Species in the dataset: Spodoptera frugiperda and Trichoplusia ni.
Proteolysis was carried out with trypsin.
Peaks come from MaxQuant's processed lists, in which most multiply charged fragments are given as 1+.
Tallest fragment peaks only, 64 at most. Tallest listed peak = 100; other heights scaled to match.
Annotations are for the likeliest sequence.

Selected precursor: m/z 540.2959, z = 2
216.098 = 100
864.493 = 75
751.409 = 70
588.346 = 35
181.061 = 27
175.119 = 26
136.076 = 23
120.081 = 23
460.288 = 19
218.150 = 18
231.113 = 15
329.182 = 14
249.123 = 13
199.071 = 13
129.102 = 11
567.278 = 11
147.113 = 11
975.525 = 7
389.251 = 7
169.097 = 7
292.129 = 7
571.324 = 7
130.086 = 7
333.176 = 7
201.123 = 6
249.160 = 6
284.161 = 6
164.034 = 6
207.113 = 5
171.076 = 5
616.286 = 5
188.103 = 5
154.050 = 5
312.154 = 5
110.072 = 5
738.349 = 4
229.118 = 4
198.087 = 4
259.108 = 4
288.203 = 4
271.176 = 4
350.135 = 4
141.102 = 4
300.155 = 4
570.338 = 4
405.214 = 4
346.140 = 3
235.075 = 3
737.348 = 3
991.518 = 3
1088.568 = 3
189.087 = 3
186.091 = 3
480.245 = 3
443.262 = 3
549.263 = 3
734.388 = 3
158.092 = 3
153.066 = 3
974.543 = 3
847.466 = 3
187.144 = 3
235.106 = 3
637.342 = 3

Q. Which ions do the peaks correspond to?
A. y1 175.119 | y2 288.203 | y3 389.251 | y4 460.288 | y5 588.346 | y6 751.409 | y7 864.493 | b2 216.098 | b3 329.182 | y1-NH3 158.092 | y2-NH3 271.176 | y4-NH3 443.262 | y5-H2O 570.338 | y5-NH3 571.324 | y6-NH3 734.388 | y7-NH3 847.466 | y8-H2O 974.543 | y8-NH3 975.525 | b2-H2O 198.087 | b2-NH3 199.071 | b3-NH3 312.154 | a2 188.103 | int YQ 292.129 | int QLY 405.214 | imm Y 136.076

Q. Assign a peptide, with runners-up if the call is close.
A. SQLYQATIR - 99%

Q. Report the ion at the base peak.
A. That's b2 at m/z 216.098, in other words the first 2 residues (SQ), charge 1+.

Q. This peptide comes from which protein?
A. 26S proteasome non-ATPase regulatory subunit 6 (SFRICE_003221, A0A2H1VLE5, Spodoptera frugiperda), residues 356 to 364; the same sequence is also encoded elsewhere (other genes: 2).

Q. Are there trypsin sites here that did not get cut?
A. No missed sites.

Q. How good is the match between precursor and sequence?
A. From the calculated m/z, 540.2958, an error of +0.1 ppm follows.